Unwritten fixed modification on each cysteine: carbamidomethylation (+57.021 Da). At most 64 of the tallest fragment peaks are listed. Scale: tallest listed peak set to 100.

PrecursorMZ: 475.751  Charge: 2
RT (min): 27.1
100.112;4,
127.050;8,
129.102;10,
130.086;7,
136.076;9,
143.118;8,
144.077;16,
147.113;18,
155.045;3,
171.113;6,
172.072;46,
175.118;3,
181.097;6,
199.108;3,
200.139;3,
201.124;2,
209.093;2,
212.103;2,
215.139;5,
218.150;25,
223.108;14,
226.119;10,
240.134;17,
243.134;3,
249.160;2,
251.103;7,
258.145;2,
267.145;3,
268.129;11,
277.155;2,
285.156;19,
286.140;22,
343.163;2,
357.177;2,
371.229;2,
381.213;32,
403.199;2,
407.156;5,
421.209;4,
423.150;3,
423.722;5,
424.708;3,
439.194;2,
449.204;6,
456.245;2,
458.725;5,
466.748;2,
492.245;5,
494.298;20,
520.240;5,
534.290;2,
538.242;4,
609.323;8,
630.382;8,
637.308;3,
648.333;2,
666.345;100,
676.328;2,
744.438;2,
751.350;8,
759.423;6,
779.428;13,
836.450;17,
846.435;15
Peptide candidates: {"NGLGDIYAK": "confident"}
Modifications: none
Calculated monoisotopic mass: 949.4869 Da
Share of listed intensity explained: 70%
Backbone bonds with an ion: 8 of 8
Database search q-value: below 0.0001
Protein match: Isocitrate dehydrogenase [NADP] (Fjoh_2181, A5FHV4)
Location: 296-304
Neutral mass: 949.487 Da
Residues whose order the peaks leave open: none
Identified fragments:
147.113  y1
218.150  y2
381.213  y3
494.298  y4
609.323  y5
666.345  y6
779.428  y7
836.450  y8
172.072  b2
285.156  b3
129.102  y1-H2O
130.086  y1-NH3
200.139  y2-H2O
201.124  y2-NH3
648.333  y6-H2O
155.045  b2-NH3
267.145  b3-H2O
268.129  b3-NH3
439.194  b5-H2O
144.077  a2
466.748  p-H2O++
143.118  int(GL-CO)
171.113  int(GL)
249.160  int(IY-CO)
277.155  int(IY)
286.140  int(LGD)
343.163  int(GLGD)
449.204  int(GDIY)
136.076  imm(Y)

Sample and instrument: In terms of species, the sample is from Flavobacterium johnsoniae UW101. Sample details: strain: UW101; extract: SDS-PAGE gel bands, trypsin digest. enzyme=trypsin. These spectra were measured on Orbitrap Fusion Lumos.